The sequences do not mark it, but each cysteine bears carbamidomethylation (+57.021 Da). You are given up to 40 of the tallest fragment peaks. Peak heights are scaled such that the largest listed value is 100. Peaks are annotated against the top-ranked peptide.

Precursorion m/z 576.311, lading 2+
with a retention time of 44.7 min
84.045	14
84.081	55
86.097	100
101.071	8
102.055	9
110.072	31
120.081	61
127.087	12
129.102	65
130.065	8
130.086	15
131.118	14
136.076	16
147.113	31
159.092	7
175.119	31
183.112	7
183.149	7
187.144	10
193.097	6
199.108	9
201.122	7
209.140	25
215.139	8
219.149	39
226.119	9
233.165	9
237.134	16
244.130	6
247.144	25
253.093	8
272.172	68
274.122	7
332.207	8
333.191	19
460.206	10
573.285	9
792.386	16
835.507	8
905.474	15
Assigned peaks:
ion	m/z
y1+ +K	147.11
y2+ +W	333.19
y6+	792.39
y7+ +I	905.47
b2+ +VF	247.14
y1-H2O+	129.10
y1-NH3+	130.09
a2+	219.15
internal TDKD	460.21
Imm-K-NH3	84.08
Imm-L/I	86.10
Imm-F	120.08
Imm-W	159.09
Candidate: VFITDKDWK (98%)
Molecular formula: C55H82N12O15
Calculated monoisotopic mass: 1150.6023 Da
Intensity explained: 55%
Cleavages seen: 4 of 8
Protein: Inorganic pyrophosphatase (DPMN_024284, A0A9D4LPG1)
Residues: 18-26
Taxon: Dreissena polymorpha
Precursor neutral mass: 1150.607 Da

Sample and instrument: Taxonomy: Dreissena polymorpha. Proteins were digested with trypsin. What were the spectra measured on? Q Exactive.